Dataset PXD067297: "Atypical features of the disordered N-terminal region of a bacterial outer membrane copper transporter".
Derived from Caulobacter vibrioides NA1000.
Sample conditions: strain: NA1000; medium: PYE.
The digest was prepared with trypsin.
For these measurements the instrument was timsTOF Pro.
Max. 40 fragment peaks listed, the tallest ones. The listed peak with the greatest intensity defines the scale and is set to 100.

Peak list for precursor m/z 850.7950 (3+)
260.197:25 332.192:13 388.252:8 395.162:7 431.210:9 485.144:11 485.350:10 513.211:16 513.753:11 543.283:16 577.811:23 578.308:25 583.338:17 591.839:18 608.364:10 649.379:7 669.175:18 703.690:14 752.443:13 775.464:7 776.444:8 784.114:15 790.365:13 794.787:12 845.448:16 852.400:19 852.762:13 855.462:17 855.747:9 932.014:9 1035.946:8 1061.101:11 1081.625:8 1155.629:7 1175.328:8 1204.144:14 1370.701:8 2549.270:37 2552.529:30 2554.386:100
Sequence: DADKLNVVLITVDPERDTPAQLK (90%)
Modifications: none
Calculated monoisotopic mass: 2549.3701 Da
Precursor error: -2.7 ppm
Share of listed intensity explained: 24%
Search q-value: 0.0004
From protein: SCO1/SenC family protein (CCNA_03618, A0A0H3CC20)
Species: Caulobacter vibrioides
Annotation:
m/z 260.197: y2 +LK
m/z 388.252: y3 +Q
m/z 577.811: y10(2+)
m/z 1061.101: y19(2+)
m/z 543.283: b5
m/z 855.462: b8 +NVV
m/z 1081.625: b10 +LI
m/z 591.839: b11(2+) +T
m/z 578.308: y10(2+)+i